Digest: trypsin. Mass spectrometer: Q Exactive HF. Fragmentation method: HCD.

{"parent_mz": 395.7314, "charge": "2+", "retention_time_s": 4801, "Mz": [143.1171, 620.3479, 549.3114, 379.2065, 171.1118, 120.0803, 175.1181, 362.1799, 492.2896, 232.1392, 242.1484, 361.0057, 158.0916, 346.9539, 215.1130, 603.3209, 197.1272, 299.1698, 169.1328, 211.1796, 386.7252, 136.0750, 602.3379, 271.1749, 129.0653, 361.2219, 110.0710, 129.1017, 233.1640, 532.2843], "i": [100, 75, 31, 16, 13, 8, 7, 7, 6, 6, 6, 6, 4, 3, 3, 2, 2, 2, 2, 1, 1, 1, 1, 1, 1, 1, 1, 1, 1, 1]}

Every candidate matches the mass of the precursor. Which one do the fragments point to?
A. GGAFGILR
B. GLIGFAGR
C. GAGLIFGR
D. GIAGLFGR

The answer is GIAGLFGR, option D.

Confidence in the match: 99%
Peak assignments: 143.12: a2 | 620.35: y6 | 549.31: y5 | 379.21: y3 | 171.11: b2 | 120.08: immonium F | 175.12: y1 | 362.18: y3-NH3 | 492.29: y4 | 232.14: y2 | 242.15: b3 | 158.09: y1-NH3 | 215.11: y2-NH3 | 603.32: y6-NH3 | 299.17: b4 | 386.73: p-H2O^2 | 271.17: a4 | 129.07: internal AG | 532.28: y5-NH3